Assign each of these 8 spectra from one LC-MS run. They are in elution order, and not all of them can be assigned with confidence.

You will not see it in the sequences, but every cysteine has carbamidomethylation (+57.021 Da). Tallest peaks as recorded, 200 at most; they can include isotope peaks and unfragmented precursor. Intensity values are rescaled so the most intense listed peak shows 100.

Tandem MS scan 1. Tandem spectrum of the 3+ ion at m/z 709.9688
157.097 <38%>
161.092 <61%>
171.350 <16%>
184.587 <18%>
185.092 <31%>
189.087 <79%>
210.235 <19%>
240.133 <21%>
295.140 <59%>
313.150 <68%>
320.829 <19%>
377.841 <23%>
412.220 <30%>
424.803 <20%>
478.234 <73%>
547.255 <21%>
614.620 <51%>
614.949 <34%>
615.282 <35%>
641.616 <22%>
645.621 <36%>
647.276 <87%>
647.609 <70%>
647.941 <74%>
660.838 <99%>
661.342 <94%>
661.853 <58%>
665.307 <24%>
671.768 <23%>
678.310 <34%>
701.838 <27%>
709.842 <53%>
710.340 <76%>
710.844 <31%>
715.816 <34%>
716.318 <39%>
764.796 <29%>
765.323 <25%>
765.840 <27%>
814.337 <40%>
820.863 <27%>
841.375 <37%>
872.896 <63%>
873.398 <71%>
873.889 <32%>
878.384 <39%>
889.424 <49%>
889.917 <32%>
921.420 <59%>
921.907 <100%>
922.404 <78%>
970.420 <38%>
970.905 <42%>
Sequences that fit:
- STPSQVTSEEKDGHS(ph)PM(ox)SK (80%)
Fragment ions: 647.276 = y17³⁺; 189.087 = b2; 647.941 = y17³⁺ M+2; 478.234 = y4; 873.398 = y16-H3PO4²⁺ M+1; 647.609 = y17³⁺ M+1; 313.150 = int PSQ; 872.896 = y16-H3PO4²⁺; 161.092 = a2; 295.140 = int PSQ-H2O; 921.420 = y17-H3PO4²⁺; 814.337 = y14²⁺; 716.318 = y13-H3PO4²⁺ M+1; 878.384 = y15²⁺; 970.420 = y17²⁺; 715.816 = y13-H3PO4²⁺; 412.220 = int PSQV; 764.796 = y13²⁺; 665.307 = b13-NH3²⁺; 547.255 = y5-H3PO4

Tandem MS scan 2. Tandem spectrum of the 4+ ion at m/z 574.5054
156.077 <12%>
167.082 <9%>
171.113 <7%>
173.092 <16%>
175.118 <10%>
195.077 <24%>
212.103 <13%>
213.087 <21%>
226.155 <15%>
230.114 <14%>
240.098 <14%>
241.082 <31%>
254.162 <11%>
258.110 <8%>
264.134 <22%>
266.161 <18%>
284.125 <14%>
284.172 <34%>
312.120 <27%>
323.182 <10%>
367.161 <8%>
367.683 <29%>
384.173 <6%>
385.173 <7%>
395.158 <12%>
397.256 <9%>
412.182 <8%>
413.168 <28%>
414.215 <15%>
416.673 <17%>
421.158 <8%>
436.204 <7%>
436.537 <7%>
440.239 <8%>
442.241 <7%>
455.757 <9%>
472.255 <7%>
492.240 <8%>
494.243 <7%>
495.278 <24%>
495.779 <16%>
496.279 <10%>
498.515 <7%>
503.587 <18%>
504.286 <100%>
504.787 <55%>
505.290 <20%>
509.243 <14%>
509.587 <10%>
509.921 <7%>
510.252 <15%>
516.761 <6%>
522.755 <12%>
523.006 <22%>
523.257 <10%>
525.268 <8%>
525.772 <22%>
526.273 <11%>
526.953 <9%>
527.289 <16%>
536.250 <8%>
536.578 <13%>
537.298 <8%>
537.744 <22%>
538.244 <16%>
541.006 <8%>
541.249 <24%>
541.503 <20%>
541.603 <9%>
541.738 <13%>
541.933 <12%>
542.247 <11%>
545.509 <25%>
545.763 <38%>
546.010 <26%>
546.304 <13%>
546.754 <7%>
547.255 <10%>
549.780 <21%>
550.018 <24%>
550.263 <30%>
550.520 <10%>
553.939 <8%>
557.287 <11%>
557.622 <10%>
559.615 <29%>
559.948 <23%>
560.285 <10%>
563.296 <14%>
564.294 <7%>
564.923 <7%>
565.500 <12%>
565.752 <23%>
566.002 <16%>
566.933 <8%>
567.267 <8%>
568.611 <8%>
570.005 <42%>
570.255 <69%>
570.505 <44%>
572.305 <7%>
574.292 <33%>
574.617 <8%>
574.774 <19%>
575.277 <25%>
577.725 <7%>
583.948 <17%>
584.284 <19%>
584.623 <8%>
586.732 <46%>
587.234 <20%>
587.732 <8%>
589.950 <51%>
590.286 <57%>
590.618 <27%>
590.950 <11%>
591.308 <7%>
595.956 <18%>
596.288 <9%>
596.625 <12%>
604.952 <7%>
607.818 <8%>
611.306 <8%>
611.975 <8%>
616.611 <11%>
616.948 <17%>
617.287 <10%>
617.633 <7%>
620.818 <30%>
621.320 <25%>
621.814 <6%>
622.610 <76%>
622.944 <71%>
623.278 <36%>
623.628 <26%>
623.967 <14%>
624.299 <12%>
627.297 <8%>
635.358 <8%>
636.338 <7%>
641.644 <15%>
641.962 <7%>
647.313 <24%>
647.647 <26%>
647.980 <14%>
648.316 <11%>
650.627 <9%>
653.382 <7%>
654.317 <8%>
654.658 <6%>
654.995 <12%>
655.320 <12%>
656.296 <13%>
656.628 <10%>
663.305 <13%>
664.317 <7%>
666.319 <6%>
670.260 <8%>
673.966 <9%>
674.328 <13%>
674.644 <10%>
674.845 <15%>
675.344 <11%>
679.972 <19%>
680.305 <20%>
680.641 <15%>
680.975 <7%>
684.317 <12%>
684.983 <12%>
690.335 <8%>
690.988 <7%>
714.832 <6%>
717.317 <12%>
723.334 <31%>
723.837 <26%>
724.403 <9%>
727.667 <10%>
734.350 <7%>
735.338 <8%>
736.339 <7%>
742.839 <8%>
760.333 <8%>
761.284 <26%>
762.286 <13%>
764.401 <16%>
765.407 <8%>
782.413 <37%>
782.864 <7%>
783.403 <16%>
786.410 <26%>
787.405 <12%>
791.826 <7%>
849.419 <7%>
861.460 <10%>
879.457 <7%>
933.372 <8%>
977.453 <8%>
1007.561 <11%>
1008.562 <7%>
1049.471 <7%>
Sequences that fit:
- QEATPRS(ph)PCT(ph)PKEQQLHK (75%)
- QEAT(ph)PRS(ph)PCTPKEQQLHK (15%)
- QEAT(ph)PRSPCT(ph)PKEQQLHK (5%)
From protein: Microtubule-associated protein 1A (Map1a, Q9QYR6)
Taxon: Mus musculus
Fragment ions (first sequence): 504.286 = y8²⁺; 622.610 = y14³⁺; 622.944 = y14³⁺ M+1; 570.255 = p-NH3⁴⁺; 504.787 = y8²⁺ M+1; 570.505 = p-NH3⁴⁺ M+1; 570.005 = p-H2O⁴⁺; 782.413 = y6; 623.278 = y14³⁺ M+2; 284.172 = y2; 723.334 = y11²⁺; 241.082 = b2-NH3; 413.168 = b4-NH3; 312.120 = b3-NH3; 723.837 = y11²⁺ M+1; 495.278 = y8-H2O²⁺; 505.290 = y8²⁺ M+2; 680.305 = y16³⁺ M+1; 679.972 = y16³⁺; 266.161 = y2-H2O; 416.673 = b7-H2O²⁺; 764.401 = y6-H2O; 495.779 = y8-H2O²⁺ M+1; 680.641 = y16³⁺ M+2; 240.098 = b2-H2O; 230.114 = a2; 656.296 = y15³⁺; 1007.561 = y8; 656.628 = y15³⁺ M+1; 496.279 = y8-H2O²⁺ M+2; 724.403 = int PKEQQL; 455.757 = y7²⁺; 397.256 = y3; 421.158 = int PRS(ph); 258.110 = b2; 765.407 = y6-H2O M+1; 412.182 = b4-H2O; 849.419 = b8-H3PO4; 680.975 = y16³⁺ M+3; 1008.562 = y8 M+1; 666.319 = b6-NH3

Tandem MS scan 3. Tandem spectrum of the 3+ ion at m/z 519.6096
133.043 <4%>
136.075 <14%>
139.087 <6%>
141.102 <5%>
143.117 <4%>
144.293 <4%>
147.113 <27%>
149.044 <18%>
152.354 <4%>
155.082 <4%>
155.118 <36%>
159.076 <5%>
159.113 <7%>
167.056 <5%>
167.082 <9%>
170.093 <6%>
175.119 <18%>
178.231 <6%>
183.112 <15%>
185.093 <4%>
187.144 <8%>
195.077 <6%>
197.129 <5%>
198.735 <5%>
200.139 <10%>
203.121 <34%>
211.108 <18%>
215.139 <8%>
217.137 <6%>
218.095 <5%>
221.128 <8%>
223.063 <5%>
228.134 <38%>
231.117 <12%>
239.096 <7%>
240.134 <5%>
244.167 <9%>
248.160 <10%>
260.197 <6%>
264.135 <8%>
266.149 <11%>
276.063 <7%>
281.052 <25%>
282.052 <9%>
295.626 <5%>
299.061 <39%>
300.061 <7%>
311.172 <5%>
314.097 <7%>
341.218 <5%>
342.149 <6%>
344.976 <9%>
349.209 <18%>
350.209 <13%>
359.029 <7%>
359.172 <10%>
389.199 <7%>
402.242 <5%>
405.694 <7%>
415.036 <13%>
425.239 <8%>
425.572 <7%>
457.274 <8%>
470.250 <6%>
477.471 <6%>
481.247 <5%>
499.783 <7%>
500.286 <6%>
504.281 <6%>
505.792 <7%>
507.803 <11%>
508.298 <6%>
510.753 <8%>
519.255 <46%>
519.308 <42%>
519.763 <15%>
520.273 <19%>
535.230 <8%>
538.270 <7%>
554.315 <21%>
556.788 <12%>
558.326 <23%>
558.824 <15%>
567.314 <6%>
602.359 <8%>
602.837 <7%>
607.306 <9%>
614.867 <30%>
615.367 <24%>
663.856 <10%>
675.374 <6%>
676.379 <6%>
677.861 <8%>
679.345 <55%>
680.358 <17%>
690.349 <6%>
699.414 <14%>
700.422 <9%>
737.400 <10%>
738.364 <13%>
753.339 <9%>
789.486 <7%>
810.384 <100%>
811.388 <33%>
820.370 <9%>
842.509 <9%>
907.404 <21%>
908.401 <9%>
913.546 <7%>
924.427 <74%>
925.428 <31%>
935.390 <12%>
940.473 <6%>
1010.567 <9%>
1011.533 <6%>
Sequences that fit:
- VMLTTAGGTKGT(ph)VIK (60%)
- VMLTTAGGT(ph)KGTVIK (40%)
From protein: Unconventional myosin-VI (Myo6, Q64331)
Taxon: Mus musculus
Fragment ions (first sequence): 203.121 = a2; 614.867 = y13-H3PO4²⁺; 147.113 = y1; 615.367 = y13-H3PO4²⁺ M+1; 558.326 = y12-H3PO4²⁺; 558.824 = y12-H3PO4²⁺ M+1; 231.117 = b2; 556.788 = y11²⁺; 507.803 = y11-H3PO4²⁺; 663.856 = y13²⁺; 842.509 = y9-H3PO4; 607.306 = y12²⁺; 457.274 = y10-H3PO4²⁺; 913.546 = y10-H3PO4; 1011.533 = y10; 940.473 = y9; 260.197 = y2
Looks chimeric with: INMCGLTTK/2 at m/z 519.26, with 228.134 = b2; 248.160 = y2; 349.209 = y3; 359.172 = b3; 679.345 = y6; 810.384 = y7; 924.427 = y8

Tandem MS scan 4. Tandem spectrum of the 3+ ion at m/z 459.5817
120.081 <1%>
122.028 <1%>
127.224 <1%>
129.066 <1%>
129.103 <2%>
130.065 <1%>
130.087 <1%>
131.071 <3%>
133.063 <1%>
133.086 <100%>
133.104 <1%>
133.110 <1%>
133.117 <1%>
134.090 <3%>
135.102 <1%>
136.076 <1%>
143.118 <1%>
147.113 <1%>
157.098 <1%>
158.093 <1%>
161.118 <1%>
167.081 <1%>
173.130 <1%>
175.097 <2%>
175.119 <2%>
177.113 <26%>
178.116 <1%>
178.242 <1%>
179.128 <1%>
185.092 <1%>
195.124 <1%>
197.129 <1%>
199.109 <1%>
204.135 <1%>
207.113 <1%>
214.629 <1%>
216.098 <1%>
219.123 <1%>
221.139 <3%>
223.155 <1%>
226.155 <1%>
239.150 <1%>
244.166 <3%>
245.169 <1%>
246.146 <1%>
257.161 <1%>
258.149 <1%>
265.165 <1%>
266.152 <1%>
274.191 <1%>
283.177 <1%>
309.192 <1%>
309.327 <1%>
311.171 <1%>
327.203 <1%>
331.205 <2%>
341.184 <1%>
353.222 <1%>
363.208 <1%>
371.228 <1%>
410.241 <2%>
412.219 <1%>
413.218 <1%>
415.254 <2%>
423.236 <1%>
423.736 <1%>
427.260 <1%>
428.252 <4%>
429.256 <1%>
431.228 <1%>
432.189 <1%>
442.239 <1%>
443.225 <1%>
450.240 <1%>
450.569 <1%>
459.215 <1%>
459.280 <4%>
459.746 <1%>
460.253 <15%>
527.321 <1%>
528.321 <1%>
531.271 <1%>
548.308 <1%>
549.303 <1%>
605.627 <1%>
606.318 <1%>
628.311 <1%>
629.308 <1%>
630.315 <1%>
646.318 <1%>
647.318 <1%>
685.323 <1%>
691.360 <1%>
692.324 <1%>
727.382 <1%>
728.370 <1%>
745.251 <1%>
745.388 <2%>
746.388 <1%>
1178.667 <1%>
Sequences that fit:
- KPTTPKKGGGT(ph)PK (85%)
- KPTT(ph)PKKGGGTPK (5%)
Formula: C57H102N17O20P
Cleavages seen: 5 of 12
From protein: Calmodulin-regulated spectrin-associated protein 3 (Camsap3, Q80VC9)
Taxon: Mus musculus
Order not fixed by the main ion series: K1-P2, P5-T11
Fragment ions (first sequence): 428.252 = b4; 244.166 = y2; 129.103 = y1-H2O; 410.241 = b4-H2O; 327.203 = b3; 214.629 = b4²⁺; 147.113 = y1; 226.155 = b2; 309.192 = b3-H2O; 245.169 = y2 M+1; 429.256 = b4 M+1; 130.087 = y1-NH3

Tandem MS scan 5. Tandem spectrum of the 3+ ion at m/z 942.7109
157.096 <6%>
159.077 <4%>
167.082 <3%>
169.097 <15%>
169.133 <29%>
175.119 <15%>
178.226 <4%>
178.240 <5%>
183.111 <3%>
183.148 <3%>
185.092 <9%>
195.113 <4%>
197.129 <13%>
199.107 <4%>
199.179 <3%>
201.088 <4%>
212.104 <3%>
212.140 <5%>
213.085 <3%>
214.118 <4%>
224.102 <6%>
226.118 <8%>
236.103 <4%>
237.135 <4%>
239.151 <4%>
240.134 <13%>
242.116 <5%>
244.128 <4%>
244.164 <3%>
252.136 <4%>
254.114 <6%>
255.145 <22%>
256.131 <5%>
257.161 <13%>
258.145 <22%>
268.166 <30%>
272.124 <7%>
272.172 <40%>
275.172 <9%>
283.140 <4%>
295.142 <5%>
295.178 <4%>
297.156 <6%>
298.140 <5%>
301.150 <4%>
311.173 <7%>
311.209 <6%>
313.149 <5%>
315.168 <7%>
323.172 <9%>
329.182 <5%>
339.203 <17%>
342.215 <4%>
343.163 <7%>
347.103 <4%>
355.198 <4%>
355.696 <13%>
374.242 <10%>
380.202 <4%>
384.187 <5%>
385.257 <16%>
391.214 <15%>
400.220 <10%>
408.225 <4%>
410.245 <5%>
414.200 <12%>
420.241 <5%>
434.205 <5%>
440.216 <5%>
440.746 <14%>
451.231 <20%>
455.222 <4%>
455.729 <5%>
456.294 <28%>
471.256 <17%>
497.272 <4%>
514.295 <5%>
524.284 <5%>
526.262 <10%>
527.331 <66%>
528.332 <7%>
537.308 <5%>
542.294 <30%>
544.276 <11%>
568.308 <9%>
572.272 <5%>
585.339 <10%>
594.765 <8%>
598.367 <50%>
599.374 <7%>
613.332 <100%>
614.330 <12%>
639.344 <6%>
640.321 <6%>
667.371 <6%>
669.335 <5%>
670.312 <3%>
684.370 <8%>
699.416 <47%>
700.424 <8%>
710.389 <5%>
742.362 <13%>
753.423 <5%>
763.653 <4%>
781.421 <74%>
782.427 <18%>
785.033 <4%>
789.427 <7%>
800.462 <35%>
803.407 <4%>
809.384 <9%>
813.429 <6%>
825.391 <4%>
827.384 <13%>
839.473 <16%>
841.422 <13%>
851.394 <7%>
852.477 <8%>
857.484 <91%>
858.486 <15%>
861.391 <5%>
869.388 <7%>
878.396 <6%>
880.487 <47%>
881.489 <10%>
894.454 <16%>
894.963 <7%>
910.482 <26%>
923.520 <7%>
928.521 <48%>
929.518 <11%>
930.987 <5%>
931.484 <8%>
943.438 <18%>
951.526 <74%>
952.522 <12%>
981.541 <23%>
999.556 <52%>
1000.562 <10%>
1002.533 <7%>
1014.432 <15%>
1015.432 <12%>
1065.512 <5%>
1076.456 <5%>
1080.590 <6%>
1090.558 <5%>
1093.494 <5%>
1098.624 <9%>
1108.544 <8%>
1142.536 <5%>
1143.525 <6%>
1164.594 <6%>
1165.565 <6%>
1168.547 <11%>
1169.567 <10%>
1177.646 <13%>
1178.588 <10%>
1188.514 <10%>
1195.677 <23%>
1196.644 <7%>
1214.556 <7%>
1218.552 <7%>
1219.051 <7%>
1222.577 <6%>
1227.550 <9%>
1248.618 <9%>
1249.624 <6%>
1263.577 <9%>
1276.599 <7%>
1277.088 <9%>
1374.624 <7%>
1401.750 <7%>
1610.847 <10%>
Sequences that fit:
- (ac)-AS(ph)PSCFHSEDEDSLKGCEMYVQK (30%)
- (ac)-ASPSCFHSEDEDS(ph)LKGCEMYVQK (15%)
- (ac)-ASPS(ph)CFHSEDEDSLKGCEMYVQK (5%)
- (ac)-ASPSCFHS(ph)EDEDSLKGCEMYVQK (5%)
Fragment ions (first sequence): 258.145 = y2-NH3; 1014.432 = y8; 257.161 = y2-H2O; 1015.432 = y8 M+1; 374.242 = y3; 275.172 = y2; 537.308 = y4; 1142.536 = y9

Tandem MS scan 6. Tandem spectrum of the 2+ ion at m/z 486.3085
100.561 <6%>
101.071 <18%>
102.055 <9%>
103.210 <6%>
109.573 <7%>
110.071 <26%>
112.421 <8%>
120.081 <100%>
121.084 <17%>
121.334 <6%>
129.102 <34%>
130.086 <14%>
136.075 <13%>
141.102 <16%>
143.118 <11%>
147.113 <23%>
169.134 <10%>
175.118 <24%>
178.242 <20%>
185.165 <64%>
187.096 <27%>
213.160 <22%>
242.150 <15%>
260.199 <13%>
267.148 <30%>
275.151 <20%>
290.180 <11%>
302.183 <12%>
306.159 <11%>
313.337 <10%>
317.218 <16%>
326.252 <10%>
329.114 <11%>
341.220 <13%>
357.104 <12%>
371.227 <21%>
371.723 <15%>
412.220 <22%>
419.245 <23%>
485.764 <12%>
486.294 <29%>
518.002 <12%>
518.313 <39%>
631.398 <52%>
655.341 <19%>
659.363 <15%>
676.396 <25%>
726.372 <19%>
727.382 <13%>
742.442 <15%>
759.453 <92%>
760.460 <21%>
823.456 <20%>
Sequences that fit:
- VIQIVLMR (99%)
Formula: C44H82N12O10S
Cleavages seen: 6 of 7
From protein: Protein kinase C delta type (Prkcd, P28867)
Taxon: Mus musculus
Order not fixed by the main ion series: V1-I2
Fragment ions: 759.453 = y6; 185.165 = a2; 631.398 = y5; 518.313 = y4; 175.118 = y1; 419.245 = y3; 213.160 = b2; 760.460 = y6 M+1; 101.071 = imm. Q; 371.723 = y6-NH3²⁺; 742.442 = y6-NH3; 341.220 = b3; 306.159 = y2

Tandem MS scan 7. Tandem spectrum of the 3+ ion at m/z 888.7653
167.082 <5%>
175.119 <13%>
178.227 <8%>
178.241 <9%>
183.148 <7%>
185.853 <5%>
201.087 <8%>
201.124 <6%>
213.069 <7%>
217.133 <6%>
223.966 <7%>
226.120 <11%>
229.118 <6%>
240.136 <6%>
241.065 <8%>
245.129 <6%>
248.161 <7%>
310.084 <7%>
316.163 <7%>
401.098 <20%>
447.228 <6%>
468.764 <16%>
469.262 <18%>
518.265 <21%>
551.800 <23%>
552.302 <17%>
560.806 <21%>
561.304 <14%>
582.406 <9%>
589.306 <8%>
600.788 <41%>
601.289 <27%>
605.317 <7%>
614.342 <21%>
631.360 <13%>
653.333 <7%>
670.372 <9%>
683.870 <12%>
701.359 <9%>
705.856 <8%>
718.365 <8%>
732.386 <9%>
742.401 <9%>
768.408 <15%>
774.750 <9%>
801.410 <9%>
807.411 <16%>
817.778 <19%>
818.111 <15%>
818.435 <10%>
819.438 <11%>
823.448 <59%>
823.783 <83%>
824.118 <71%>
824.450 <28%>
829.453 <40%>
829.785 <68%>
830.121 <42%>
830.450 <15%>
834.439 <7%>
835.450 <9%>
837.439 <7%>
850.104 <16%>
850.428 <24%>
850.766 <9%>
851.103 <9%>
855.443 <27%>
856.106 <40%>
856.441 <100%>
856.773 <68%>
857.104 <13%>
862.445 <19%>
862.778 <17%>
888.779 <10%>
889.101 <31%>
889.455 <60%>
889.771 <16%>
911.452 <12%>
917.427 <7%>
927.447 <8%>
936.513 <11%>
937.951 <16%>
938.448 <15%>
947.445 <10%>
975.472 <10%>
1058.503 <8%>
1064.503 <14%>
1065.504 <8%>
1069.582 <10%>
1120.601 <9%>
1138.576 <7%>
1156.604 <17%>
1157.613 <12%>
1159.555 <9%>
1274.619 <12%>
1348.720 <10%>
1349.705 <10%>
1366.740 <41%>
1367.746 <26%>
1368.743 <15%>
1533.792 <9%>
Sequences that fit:
- FPAAARPRS(ph)PS(ph)PISTLSHLAGSAGR (99%)
Formula: C109H180N36O38P2
Cleavages seen: 12 of 24
From protein: Metabotropic glutamate receptor 5 (Grm5, Q3UVX5)
Taxon: Mus musculus
Order not fixed by the main ion series: F1-P2, A4-R6, P7-S11, P12-I13, T15-L16, G21-G24
Fragment ions: 856.441 = b16-H3PO4²⁺; 600.788 = b11-H3PO4²⁺; 1366.740 = y14; 856.106 = p-H3PO4³⁺; 601.289 = b11-H3PO4²⁺ M+1; 855.443 = y9; 1367.746 = y14 M+1; 518.265 = y6; 614.342 = b6; 469.262 = b9-H3PO4²⁺ M+1; 1156.604 = y12; 468.764 = b9-H3PO4²⁺; 1368.743 = y14 M+2; 768.408 = y8; 175.119 = y1; 631.360 = y7; 683.870 = y14²⁺; 1157.613 = y12 M+1; 936.513 = b9-H3PO4; 1069.582 = y11; 1349.705 = y14-NH3; 1348.720 = y14-H2O; 705.856 = b13-H3PO4²⁺; 1138.576 = y12-H2O; 316.163 = b3; 837.439 = y9-H2O; 217.133 = a2; 240.136 = int PAA; 447.228 = y5; 201.124 = int IS; 245.129 = b2

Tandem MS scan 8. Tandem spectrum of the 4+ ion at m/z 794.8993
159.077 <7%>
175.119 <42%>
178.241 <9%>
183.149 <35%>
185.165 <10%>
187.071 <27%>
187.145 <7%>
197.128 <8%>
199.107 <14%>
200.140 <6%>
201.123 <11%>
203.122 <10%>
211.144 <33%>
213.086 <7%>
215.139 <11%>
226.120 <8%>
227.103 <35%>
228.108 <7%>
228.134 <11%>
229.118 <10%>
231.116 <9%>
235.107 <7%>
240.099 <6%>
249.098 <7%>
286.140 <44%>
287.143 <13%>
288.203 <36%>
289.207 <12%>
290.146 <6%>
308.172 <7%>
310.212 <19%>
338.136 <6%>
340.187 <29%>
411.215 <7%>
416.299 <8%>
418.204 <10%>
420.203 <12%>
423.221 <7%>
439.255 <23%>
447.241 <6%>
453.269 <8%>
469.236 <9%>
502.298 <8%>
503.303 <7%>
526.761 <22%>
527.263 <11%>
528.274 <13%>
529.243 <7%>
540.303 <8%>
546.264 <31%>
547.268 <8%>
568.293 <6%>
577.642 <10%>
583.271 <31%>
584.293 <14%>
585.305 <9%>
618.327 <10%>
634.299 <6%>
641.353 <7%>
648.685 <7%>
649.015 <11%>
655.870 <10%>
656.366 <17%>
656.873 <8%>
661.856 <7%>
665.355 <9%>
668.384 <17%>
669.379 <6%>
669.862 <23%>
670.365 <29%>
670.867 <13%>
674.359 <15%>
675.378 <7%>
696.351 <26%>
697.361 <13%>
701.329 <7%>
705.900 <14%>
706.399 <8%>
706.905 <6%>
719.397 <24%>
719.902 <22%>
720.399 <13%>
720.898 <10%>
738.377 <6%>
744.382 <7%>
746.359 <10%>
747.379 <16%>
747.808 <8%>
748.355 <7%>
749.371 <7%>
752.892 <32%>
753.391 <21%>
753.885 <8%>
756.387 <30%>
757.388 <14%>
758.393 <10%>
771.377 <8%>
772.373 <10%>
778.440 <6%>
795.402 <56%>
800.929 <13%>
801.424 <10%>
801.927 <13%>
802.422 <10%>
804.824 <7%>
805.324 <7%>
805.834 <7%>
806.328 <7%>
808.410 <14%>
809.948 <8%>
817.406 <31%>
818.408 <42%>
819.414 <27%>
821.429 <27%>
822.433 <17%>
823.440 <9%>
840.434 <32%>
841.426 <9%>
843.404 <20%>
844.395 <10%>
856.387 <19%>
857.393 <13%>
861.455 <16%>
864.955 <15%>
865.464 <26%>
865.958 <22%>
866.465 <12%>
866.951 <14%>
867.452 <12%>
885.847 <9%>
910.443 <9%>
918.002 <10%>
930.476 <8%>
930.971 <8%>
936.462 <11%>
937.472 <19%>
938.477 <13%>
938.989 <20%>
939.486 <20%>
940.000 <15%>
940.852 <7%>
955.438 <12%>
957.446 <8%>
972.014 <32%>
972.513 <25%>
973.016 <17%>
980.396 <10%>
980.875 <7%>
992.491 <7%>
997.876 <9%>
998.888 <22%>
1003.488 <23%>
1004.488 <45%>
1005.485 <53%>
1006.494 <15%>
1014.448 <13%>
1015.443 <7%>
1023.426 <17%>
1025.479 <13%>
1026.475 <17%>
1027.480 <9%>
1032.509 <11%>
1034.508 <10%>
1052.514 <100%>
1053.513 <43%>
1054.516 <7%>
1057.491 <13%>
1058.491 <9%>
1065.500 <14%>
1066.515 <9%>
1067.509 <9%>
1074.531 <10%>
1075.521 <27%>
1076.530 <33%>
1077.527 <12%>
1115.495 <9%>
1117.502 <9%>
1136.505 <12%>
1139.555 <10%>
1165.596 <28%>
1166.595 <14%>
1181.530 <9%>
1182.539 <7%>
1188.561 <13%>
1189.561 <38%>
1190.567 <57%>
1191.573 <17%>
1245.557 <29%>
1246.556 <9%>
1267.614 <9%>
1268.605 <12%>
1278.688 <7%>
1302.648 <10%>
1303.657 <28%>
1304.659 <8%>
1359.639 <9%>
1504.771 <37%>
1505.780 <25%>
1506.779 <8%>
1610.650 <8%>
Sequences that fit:
- KGGFLGEEQGAENELLFPSVHSAVEAAYAR (90%)
Formula: C141H214N38O46
Cleavages seen: 10 of 29
From protein: Sulfate anion transporter-1 SLC26A1 (Slc26a1, Q8R4W9)
Taxon: Mus musculus
Order not fixed by the main ion series: K1-E8, E12-N13, P18-H21, S22-A29
Fragment ions: 1190.567 = b23-H2O²⁺; 818.408 = b8; 175.119 = y1; 1504.771 = y14; 752.892 = y14²⁺; 819.414 = b8 M+1; 1505.780 = y14 M+1; 1003.488 = b10; 753.391 = y14²⁺ M+1; 937.472 = y9; 747.379 = b21³⁺; 1057.491 = b11-NH3; 938.477 = y9 M+1; 577.642 = y16³⁺; 1074.531 = b11; 910.443 = b17²⁺; 469.236 = y9²⁺; 1058.491 = b11-NH3 M+1; 771.377 = b15-H2O²⁺; 1506.779 = y14 M+2; 930.476 = y17²⁺; 930.971 = y17²⁺ M+1; 226.120 = b3-NH3; 529.243 = b11-NH3²⁺; 744.382 = y21³⁺

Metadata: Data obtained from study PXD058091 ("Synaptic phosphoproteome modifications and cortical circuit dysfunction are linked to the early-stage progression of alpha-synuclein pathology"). The specimen is from Mus musculus. Sample details: strain: C57; material: sensorimotor cortex homogenate; treatment: monomeric alpha-synuclein (control); time: 3 months post-injection; extract: phosphopeptide enrichment (PolyMAC). Protease: trypsin. Mass spectrometer: Orbitrap Fusion Lumos. Fragmentation method: HCD.